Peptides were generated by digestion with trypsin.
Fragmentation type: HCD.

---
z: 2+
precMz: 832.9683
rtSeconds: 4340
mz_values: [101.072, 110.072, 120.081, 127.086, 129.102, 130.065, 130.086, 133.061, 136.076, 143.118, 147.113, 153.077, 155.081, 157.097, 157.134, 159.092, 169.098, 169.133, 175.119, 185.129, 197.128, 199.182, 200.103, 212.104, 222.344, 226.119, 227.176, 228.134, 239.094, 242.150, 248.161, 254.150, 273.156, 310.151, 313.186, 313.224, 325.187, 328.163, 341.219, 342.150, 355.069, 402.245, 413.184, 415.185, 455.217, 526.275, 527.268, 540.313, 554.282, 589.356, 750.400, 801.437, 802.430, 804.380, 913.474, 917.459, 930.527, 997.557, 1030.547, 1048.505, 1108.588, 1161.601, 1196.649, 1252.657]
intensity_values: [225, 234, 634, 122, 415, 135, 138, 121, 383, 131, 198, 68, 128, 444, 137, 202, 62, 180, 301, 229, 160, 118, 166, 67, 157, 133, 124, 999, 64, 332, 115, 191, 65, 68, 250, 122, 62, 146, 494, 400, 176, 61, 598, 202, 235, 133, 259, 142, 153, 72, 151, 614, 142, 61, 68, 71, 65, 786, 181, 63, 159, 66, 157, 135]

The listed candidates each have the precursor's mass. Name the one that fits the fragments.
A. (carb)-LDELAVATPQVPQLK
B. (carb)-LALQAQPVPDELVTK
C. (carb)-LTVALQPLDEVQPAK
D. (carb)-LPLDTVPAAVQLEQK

The answer is B.

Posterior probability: 99%
Interpreted peaks: 147.113 (y1 +K) | 248.161 (y2 +T) | 589.356 (y5 +ELV) | 801.437 (y7 +PD) | 997.557 (y9 +PV) | 1196.649 (y11 +AQ) | 157.097 (b1 +(carb)-L) | 228.134 (b2 +A) | 341.219 (b3 +L) | 540.313 (b5 +QA) | 130.086 (y1-NH3) | 1108.588 (y10-NH3) | 129.102 (a1) | 313.224 (a3) | 313.186 (int. ALQ) | 325.187 (int. QPV) | 328.163 (int. QAQ) | 455.217 (int. PDEL) | 554.282 (int. PDELV) | 101.072 (imm Q)